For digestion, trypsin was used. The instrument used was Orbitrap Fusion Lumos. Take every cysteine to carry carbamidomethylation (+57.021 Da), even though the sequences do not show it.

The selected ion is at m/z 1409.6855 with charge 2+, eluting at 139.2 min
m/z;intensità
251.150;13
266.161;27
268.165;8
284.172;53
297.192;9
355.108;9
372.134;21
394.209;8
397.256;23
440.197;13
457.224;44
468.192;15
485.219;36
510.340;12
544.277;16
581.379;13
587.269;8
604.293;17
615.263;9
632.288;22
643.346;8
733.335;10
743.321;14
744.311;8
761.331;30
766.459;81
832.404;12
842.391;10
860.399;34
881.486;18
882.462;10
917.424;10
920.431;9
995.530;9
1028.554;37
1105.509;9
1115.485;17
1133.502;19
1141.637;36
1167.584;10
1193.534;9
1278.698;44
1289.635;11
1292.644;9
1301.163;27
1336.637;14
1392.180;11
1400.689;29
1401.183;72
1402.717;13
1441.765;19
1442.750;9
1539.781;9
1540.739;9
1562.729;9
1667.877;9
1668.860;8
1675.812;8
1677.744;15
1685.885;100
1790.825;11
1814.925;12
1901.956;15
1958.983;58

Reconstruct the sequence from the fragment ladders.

Taking the precursor at m/z 1409.6855 with its charge of 2+, we get a neutral mass of 2817.356 Da.

Stepping through the y ions from the C-terminus, beginning from water plus a proton (19.018):
y2 284.172: +265.154 = a gap, perhaps H + K
y3 397.256: +113.084 = L/I
y4 510.340: +113.084 = L/I
y5 581.379: +71.039 = A
y7 766.459: +185.080 = a gap, perhaps A + N, or G + Q
y8 881.486: +115.027 = D
y9 1028.554: +147.068 = F
y10 1141.637: +113.083 = L/I
y11 1278.698: +137.061 = H
y12 1441.765: +163.067 = Y
y14 1685.885: +244.120 = a gap, perhaps F + P, or L/I + M
y15 1814.925: +129.040 = E
y16 1901.956: +87.031 = S
y17 1958.983: +57.027 = G
Step from the last y ion to MH+: 859.38 = a gap that this step does not resolve

b ladder (N-terminus first), start = proton (1.007):
b? 372.134: +371.127 = a gap that this step does not resolve
b? 485.219: +113.085 = L/I
b? 632.288: +147.069 = F
b? 761.331: +129.043 = E
b? 860.399: +99.068 = V
b? 917.424: +57.025 = G
b? 1133.502: +216.078 = a gap, perhaps D + T, or E + S
b? 1677.744: +544.242 = a gap that this step does not resolve
b? 1790.825: +113.081 = L/I

From these steps alone: (371.127 Da)LFEVGSE(244.120 Da)YHLFD(185.080 Da)ALL(265.154 Da). Each L may be isoleucine.

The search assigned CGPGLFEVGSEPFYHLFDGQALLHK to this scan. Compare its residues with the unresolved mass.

C[Carbamidomethyl]GPG accounts for the 371.127 gap (calc. 371.126).
PF accounts for the 244.120 gap (calc. 244.121).
GQ accounts for the 185.080 gap (calc. 185.080).
HK accounts for the 265.154 gap (calc. 265.154).
Peptide mass: 2817.358 Da (calculated).

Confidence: confident, 99%
Annotated peaks:
- internal HL, 251.15
- y2-H2O, 266.16
- internal PGL, 268.17
- y2, 284.17
- b4, 372.13
- y3, 397.26
- a5, 457.22
- b5, 485.22
- y4, 510.34
- internal PGLFE, 544.28
- y5, 581.38
- a6, 604.29
- b6, 632.29
- internal PGLFEV, 643.35
- a7, 733.34
- b7-H2O, 743.32
- b7, 761.33
- y7, 766.46
- a8, 832.40
- b8-H2O, 842.39
- b8, 860.40
- y8, 881.49
- b9, 917.42
- y9, 1028.55
- b11-H2O, 1115.49
- b11, 1133.50
- y10, 1141.64
- y20 2+, 1167.58
- y11, 1278.70
- y23-NH3 2+, 1292.64
- y23 2+, 1301.16
- b24 2+, 1336.64
- precursor-H2O 2+, 1400.69
- precursor-NH3 2+, 1401.18
- y12, 1441.77
- y14-H2O, 1667.88
- y14-NH3, 1668.86
- b15, 1677.74
- y14, 1685.89
- b16, 1790.83
- y15, 1814.93
- y16, 1901.96
- y17, 1958.98